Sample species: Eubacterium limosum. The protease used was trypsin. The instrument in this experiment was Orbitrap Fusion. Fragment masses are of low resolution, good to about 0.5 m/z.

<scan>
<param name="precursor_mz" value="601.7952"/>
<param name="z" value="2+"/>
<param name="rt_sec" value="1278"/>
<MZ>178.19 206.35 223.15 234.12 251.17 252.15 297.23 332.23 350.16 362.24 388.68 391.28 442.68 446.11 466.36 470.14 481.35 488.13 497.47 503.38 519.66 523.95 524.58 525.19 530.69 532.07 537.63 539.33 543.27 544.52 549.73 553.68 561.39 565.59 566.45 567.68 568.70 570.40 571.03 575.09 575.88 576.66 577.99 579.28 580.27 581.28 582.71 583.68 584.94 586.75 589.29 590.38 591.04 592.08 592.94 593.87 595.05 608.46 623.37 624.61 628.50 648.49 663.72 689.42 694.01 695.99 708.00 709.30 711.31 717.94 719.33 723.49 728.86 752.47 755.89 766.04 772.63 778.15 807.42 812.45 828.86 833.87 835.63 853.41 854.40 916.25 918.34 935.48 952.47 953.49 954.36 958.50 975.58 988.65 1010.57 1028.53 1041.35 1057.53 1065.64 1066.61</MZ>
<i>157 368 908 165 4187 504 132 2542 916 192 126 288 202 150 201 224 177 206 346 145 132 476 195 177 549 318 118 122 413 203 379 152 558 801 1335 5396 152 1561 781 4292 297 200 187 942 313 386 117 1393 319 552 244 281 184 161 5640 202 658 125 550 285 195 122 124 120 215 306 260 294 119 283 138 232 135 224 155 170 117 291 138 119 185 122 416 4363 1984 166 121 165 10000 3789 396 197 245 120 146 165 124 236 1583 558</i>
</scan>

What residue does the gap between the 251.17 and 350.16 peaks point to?
The spacing of 98.99 matches valine (V), whose residue mass is 99.07.

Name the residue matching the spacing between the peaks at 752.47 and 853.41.
They sit 100.94 apart, and that matches threonine (T) (residue mass 101.05).

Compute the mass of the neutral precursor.
Mass (neutral) 1201.576 Da, computed as (m/z − 1.00728) × 2.

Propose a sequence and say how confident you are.
HLVTETMSER, firm, 99%

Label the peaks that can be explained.
* 223.15 = a2
* 251.17 = b2
* 332.23 = b3-H2O
* 350.16 = b3
* 391.28 = y3
* 592.94 = precursor-H2O²⁺
* 623.37 = y5
* 752.47 = y6
* 853.41 = y7
* 854.40 = y7 isotope
* 952.47 = y8
* 953.49 = y8 isotope
* 1065.64 = y9
* 1066.61 = y9 isotope

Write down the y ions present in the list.
y3, y5, y6, y7, y8 and y9.

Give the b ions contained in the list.
b2 and b3.